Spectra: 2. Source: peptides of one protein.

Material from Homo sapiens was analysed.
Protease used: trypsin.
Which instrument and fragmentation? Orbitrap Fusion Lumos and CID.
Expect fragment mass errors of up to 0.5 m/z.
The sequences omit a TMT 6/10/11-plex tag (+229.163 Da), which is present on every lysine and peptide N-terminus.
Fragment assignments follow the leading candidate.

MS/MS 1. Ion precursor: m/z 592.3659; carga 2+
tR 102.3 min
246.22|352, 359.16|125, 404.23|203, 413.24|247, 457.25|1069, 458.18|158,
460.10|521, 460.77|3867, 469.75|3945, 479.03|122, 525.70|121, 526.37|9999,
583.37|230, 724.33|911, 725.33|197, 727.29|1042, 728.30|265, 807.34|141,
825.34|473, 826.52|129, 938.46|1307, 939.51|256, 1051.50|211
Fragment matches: 246.22 -> y2, 359.16 -> y3, 460.10 -> y4, 727.29 -> y7, 457.25 -> b2, 724.33 -> b5, 825.34 -> b6, 938.46 -> b7, 1051.50 -> b8, 807.34 -> b6-H2O, 526.37 -> a3, 458.18 -> b2 M+1, 725.33 -> b5 M+1, 728.30 -> y7 M+1, 826.52 -> b6 M+1, 939.51 -> b7 M+1
Possible peptides: {"NIPGITLLN": 0.99}

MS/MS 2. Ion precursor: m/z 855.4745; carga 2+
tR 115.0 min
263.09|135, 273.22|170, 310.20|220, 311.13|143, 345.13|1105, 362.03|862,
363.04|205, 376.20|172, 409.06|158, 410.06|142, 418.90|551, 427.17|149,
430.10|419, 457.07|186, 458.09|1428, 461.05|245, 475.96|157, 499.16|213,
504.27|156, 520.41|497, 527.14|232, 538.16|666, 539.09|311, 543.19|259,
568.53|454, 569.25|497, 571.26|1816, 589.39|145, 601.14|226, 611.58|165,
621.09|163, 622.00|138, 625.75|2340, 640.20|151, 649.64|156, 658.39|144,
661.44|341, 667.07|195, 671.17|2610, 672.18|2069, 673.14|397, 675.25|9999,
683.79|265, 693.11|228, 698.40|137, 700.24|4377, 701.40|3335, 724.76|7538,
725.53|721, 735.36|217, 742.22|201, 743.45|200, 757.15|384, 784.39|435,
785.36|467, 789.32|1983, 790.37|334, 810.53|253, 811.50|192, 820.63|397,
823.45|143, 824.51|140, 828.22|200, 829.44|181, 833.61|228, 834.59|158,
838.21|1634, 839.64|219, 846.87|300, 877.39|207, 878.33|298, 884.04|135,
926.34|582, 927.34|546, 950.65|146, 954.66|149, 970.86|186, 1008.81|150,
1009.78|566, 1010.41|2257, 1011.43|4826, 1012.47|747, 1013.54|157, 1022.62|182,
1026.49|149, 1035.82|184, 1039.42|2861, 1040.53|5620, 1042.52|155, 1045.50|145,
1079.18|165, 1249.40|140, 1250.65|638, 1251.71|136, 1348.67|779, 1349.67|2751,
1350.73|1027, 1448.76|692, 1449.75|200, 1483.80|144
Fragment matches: 362.03 -> y3, 461.05 -> y4, 671.17 -> y6, 784.39 -> y7, 1010.41 -> y9, 601.14 -> b3, 700.24 -> b4, 926.34 -> b6, 1039.42 -> b7, 1348.67 -> b10, 1011.43 -> a7, 363.04 -> y3 M+1
Possible peptides: {"IEEVPELPLVVED": 0.99}

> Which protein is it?
Large ribosomal subunit protein uL4 (RPL4, P36578).

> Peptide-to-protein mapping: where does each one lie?
IEEVPELPLVVED (144-156), NIPGITLLN (223-231).

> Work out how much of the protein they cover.
5% of the protein: 22 of 427 residues.